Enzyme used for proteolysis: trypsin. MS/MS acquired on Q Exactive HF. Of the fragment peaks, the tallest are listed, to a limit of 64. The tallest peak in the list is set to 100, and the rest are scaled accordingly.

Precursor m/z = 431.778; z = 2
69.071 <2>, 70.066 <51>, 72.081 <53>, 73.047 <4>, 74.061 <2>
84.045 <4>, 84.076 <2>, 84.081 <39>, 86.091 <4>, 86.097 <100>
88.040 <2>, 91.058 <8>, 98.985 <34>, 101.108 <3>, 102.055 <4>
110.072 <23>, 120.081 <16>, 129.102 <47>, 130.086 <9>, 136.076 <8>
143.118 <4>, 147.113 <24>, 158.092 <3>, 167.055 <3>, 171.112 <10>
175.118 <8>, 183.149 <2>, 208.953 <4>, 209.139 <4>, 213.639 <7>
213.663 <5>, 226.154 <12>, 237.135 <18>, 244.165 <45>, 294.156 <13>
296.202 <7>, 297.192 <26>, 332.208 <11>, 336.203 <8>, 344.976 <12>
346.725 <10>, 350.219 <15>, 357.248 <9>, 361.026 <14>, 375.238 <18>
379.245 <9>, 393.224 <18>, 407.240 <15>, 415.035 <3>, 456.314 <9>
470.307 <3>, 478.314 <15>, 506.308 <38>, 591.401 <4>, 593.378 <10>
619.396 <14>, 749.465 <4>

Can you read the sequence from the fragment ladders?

The precursor's neutral mass is 861.541 Da, given m/z 431.778 and charge 2+.

y ladder, starting at 19.018 for water plus a proton, read from the C-terminus:
y1 147.113: +128.095 = K
y2 244.165: +97.052 = P
y3 357.248: +113.083 = L/I
y4 456.314: +99.066 = V
y5 593.378: +137.064 = H
y ion 749.465: +156.087 = a gap, perhaps R, or G + V
From the final y ion to the full peptide (MH+): 113.08 = L/I

In the b series, reading runs from the N-terminus and begins at a proton (1.007):
b2 171.112: +170.105 = a gap, perhaps A + V, or G + L/I
b4 407.240: +236.128 = a gap, perhaps H + V
b5 506.308: +99.068 = V
b6 619.396: +113.088 = L/I
Last b -> MH+ - H2O (whole peptide): 225.14 = a gap, perhaps K + P

Between the cleavages of b 171.112 and y 749.465, by the precursor mass: 57.02 = G
Between the cleavages of b 171.112 and y 593.378, by the precursor mass: 99.07 = V

Matched peptide: LGVHVLPK. Calculated mass: 861.544 Da. Telling L from I takes more than these masses.

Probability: 0.99
Peak annotations: {"imm(P)": 70.07, "imm(V)": 72.08, "imm(K-NH3)": 84.08, "imm(L/I)": 86.10, "imm(K)": 101.11, "imm(H)": 110.07, "y(1)-H2O": 129.10, "y(1)-NH3": 130.09, "a(2)": 143.12, "y(1)": 147.11, "b(2)": 171.11, "int. VH-CO": 209.14, "y(2)-H2O": 226.15, "int. VH": 237.14, "y(2)": 244.17, "int. GVH": 294.16, "y(5)^2": 297.19, "int. VHV": 336.20, "y(6)^2": 346.73, "int. HVL": 350.22, "y(3)": 357.25, "y(7)^2": 375.24, "a(4)": 379.25, "int. GVHV": 393.22, "b(4)": 407.24, "y(4)": 456.31, "a(5)": 478.31, "b(5)": 506.31, "y(5)": 593.38, "b(6)": 619.40, "y(7)": 749.47}